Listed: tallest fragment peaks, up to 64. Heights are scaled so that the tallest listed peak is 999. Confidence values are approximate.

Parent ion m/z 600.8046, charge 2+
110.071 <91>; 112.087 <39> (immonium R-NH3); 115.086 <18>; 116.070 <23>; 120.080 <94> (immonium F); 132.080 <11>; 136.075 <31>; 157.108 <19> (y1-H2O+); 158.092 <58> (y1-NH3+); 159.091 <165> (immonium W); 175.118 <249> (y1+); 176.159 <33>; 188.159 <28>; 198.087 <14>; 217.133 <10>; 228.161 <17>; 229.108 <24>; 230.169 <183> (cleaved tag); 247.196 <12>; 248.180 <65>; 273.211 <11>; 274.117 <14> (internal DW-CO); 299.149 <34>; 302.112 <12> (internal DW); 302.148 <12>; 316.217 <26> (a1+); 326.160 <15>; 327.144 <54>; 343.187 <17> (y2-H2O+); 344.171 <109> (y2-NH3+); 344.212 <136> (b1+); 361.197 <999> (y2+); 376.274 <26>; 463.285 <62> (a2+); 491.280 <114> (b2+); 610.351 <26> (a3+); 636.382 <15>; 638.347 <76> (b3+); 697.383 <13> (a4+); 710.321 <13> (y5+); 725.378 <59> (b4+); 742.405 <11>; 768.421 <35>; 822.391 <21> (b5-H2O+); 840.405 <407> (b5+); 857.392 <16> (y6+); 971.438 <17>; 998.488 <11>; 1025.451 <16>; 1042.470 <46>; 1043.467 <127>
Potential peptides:
#1 [TMT6plex]-NFFSDWR	0.99
Modified residues: a TMT 6/10/11-plex tag on the N-terminus | Chemical formula: C54[13C]4H78N13[15N]O14 | Monoisotopic mass: 1199.5926 Da | Matched intensity: 78% | Protein's organism: Nematostella vectensis | Observed mass: 1199.595 Da | Order not fixed by the main ion series: none

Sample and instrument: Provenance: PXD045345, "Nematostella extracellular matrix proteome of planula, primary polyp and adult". Sample origin: Nematostella vectensis. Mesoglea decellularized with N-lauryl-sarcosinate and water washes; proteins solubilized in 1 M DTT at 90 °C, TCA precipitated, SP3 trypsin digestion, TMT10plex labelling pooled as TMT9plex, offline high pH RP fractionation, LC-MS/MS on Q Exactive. The sample: material: decellularized mesoglea (extracellular matrix). The protease used was trypsin. What were the spectra measured on? Q Exactive.